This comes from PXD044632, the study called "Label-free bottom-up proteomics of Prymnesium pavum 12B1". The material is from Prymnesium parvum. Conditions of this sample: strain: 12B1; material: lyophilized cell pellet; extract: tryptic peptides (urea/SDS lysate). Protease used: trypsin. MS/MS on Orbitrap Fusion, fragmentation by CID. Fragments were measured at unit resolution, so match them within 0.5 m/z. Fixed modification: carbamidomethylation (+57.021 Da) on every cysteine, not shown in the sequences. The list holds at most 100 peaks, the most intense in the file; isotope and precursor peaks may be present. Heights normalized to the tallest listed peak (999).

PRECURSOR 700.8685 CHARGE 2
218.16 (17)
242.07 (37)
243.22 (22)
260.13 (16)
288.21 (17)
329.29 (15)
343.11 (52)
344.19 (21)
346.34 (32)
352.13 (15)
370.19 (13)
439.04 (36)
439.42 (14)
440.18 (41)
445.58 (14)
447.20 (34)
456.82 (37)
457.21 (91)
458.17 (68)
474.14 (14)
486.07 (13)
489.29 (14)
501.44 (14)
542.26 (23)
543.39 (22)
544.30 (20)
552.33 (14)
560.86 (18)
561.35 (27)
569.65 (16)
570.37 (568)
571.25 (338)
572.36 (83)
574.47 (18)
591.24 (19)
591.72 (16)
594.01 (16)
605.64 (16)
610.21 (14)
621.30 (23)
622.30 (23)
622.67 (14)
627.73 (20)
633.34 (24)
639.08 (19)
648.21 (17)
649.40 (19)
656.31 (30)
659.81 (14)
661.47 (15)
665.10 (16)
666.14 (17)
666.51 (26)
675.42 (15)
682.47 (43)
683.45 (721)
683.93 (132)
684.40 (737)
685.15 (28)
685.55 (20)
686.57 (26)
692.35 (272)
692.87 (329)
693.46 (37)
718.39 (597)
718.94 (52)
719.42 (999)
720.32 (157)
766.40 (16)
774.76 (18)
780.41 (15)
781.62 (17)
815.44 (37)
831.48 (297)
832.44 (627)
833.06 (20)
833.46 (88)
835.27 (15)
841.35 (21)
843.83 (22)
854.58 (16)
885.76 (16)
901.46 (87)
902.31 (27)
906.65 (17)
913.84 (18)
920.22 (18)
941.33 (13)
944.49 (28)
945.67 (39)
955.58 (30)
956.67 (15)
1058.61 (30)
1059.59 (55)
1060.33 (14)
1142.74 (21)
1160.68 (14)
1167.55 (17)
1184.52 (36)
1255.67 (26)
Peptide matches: {"[+27.9949]-AAATNIIPSSTGAAK": "strong"}
Modified residues: formylation on the N-terminus | Monoisotopic mass: 1399.7307 Da | Explained intensity: 32% | Bonds covered: 8 of 14 | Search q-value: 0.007 | Order taken from the database: A1-A3, G12-K15
Assignments: y4 346.34; y5 447.20; y7 621.30; y8 718.39; y9 831.48; y10 944.49; y11 1058.61; b3 242.07; b4 343.11; b5 457.21; b6 570.37; b7 683.45; b5-NH3 440.18; a6 542.26